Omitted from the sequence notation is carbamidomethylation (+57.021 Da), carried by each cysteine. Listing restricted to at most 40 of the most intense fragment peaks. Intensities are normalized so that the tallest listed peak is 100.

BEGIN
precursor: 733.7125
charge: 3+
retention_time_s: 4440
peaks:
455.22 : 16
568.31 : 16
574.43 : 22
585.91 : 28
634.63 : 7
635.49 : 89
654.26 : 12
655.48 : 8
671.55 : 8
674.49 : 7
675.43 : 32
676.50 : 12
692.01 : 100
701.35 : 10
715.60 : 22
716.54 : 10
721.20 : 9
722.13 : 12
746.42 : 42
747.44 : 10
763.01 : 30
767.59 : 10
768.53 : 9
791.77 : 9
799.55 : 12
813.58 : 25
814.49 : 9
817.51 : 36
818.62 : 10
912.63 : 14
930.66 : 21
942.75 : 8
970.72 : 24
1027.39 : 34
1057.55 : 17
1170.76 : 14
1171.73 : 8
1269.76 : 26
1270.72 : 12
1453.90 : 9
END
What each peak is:
y5+ 574.43
y6+ 675.43
y7+ 746.42
y8+ 817.51
y9+ 930.66
b4+ 455.22
b6+ 701.35
b8+ 942.75
b9+ 1057.55
b10+ 1170.76
b10++ 585.91
b11+ 1269.76
b11++ 635.49
b12++ 692.01
b13+ 1453.90
b14++ 763.01
b15++ 813.58
b18++ 970.72
b19++ 1027.39
y8-H2O+ 799.55
y9-H2O+ 912.63
y6+ iso1 676.50
y7+ iso1 747.44
y8+ iso1 818.62
b10+ iso1 1171.73
b11+ iso1 1270.72
Candidate sequences:
* PEDIDMLQDLVLAATNEALK, 99%
Modifications: none | Theoretical neutral mass: 2198.1141 Da | Error: +0.7 ppm | Cleavages seen: 12 of 19 | Protein match: Nucleoid-associated protein YaaK (yaaK, P24281) | Residues: 65-84 | Observed mass: 2198.116 Da

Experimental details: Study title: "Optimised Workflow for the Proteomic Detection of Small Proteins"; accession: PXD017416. The sample derives from Bacillus subtilis subsp. subtilis str. 168. Sample conditions: strain: 168 trp+; material: cells (intracellular proteins); extract: Lys-C digest; method: LTQ Orbitrap Elite, CID. The fragmentation method was CID. Fragment tolerance: 0.5 m/z.